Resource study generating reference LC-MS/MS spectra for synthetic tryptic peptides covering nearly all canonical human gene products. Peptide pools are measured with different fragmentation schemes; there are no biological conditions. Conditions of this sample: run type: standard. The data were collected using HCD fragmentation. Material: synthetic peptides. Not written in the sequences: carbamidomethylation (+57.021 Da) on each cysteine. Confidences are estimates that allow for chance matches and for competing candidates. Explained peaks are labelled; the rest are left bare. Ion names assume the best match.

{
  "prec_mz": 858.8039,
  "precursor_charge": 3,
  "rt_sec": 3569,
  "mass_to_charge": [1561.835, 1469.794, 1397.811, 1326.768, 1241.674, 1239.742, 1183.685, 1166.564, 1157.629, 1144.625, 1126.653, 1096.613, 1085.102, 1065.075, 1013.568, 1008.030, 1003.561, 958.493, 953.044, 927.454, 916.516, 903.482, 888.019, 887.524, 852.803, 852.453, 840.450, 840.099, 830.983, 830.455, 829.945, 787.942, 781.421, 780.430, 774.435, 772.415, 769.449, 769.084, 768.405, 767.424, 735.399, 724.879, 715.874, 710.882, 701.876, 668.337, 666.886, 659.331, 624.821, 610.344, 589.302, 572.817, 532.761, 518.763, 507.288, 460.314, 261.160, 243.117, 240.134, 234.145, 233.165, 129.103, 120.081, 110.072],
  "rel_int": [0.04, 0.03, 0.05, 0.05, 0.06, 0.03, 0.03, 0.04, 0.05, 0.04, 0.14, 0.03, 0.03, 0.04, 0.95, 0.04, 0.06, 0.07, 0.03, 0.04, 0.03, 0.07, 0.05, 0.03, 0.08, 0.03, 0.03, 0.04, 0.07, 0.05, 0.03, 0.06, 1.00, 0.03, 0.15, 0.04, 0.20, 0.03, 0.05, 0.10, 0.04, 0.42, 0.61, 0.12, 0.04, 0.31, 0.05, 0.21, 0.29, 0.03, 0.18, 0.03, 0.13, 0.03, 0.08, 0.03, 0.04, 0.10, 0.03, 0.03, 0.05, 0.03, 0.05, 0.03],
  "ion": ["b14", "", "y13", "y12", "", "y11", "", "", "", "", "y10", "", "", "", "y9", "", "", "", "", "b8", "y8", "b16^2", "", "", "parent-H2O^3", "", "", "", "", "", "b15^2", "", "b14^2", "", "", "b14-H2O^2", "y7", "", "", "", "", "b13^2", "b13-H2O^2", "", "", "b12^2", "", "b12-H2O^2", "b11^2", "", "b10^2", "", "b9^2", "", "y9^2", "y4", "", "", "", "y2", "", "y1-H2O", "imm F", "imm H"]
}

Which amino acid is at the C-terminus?
Residue: lysine (K).

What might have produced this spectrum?
DRLNAELDHLASLLPFPPDIISK
Probability: 99%

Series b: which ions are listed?
b8, b9, b10, b11, b12, b13, b14, b15 and b16.

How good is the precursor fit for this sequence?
+1.8 ppm, based on a calculated m/z of 858.8024.

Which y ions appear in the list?
y2, y4, y7, y8, y9, y10, y11, y12 and y13.